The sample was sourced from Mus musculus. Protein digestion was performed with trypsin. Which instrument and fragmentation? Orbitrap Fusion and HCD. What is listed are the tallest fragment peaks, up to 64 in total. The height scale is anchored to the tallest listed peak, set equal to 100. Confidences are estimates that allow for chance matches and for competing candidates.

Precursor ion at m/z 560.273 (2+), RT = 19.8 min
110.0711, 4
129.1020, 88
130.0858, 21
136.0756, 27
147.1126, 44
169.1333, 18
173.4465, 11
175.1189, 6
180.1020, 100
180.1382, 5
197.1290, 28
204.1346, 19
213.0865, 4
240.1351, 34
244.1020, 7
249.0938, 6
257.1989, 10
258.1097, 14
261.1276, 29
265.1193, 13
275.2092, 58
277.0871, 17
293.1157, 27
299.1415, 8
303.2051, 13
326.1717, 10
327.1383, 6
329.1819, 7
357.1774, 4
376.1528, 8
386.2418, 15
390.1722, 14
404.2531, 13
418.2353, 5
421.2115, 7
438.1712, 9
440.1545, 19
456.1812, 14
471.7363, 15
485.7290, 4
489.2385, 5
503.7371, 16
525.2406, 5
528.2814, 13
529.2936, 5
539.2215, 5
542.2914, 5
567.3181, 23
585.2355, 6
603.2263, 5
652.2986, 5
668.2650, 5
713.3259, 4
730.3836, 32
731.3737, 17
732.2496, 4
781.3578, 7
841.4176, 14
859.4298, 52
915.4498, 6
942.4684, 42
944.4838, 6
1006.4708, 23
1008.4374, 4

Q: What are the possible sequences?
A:
#1 IM[Oxidation]EYYEKK | 99%

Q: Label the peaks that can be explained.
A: 147.1126 (y1 +K), 275.2092 (y2 +K), 404.2531 (y3 +E), 567.3181 (y4 +Y), 730.3836 (y5 +Y), 859.4298 (y6 +E), 1006.4708 (y7 +M[Oxidation]), 503.7371 (y7^2), 261.1276 (b2 +IM[Oxidation]), 390.1722 (b3 +E), 129.1020 (y1-18), 130.0858 (y1-17), 257.1989 (y2-18), 386.2418 (y3-18), 357.1774 (y5-17^2), 841.4176 (y6-18), 421.2115 (y6-18^2), 942.4684 (y7-64), 471.7363 (y7-64^2), 197.1290 (b2-64), 326.1717 (b3-64), 489.2385 (b4-64), 652.2986 (b5-64), 528.2814 (parent-64^2), 438.1712 (int(EYY-18)), 440.1545 (int(M[Oxidation]EY)), 456.1812 (int(EYY)), 136.0756 (Imm-Y)

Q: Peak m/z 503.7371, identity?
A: Ion: y7^2. m/z: 503.7371. Corresponds to the last 7 residues (MEYYEKK), charge 2+.

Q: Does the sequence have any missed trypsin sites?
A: The peptide has 1, after K7.